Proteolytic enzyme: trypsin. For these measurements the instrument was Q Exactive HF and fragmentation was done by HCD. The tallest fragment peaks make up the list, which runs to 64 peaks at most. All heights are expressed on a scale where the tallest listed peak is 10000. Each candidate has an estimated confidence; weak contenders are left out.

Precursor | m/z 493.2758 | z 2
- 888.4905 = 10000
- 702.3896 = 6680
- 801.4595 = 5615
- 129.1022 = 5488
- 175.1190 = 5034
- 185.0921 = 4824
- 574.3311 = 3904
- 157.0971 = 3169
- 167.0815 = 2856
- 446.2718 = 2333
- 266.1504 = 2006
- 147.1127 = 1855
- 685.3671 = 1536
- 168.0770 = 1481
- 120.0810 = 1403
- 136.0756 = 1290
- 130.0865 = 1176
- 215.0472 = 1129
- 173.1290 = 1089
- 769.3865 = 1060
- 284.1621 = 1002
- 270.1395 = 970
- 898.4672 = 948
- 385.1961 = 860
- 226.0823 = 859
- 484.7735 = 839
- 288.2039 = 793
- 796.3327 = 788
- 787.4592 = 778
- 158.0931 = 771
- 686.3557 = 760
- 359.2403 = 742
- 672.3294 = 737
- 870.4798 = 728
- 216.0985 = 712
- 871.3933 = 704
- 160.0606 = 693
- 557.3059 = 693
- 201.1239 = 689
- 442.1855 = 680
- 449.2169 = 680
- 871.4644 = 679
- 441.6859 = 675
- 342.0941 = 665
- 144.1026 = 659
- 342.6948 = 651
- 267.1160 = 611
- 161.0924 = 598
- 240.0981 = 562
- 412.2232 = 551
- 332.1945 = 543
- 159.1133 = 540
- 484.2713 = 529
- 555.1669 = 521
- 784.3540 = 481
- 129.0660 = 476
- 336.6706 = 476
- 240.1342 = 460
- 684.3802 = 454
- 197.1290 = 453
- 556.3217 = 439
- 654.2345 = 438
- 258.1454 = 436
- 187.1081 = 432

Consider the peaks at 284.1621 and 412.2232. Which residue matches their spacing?
Subtraction gives 128.0611, which matches the residue mass of glutamine (Q) (128.0586).

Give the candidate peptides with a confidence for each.
PSVQQSAIR (almost certain)

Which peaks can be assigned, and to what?
175.1190 y1, 288.2039 y2, 359.2403 y3, 446.2718 y4, 574.3311 y5, 702.3896 y6, 801.4595 y7, 888.4905 y8, 185.0921 b2, 284.1621 b3, 412.2232 b4, 158.0931 y1-17, 556.3217 y5-18, 557.3059 y5-17, 684.3802 y6-18, 685.3671 y6-17, 342.6948 y6-18^2, 870.4798 y8-18, 871.4644 y8-17, 167.0815 b2-18, 266.1504 b3-18, 157.0971 a2, 484.2713 precursor-18^2, 159.1133 int SV-28, 187.1081 int SV, 216.0985 int QS

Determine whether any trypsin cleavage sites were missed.
No missed sites.

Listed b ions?
b2, b3 and b4.

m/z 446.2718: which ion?
At m/z 446.2718: y4, corresponding to the last 4 residues (SAIR), charge 1+.

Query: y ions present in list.
y1, y2, y3, y4, y5, y6, y7 and y8.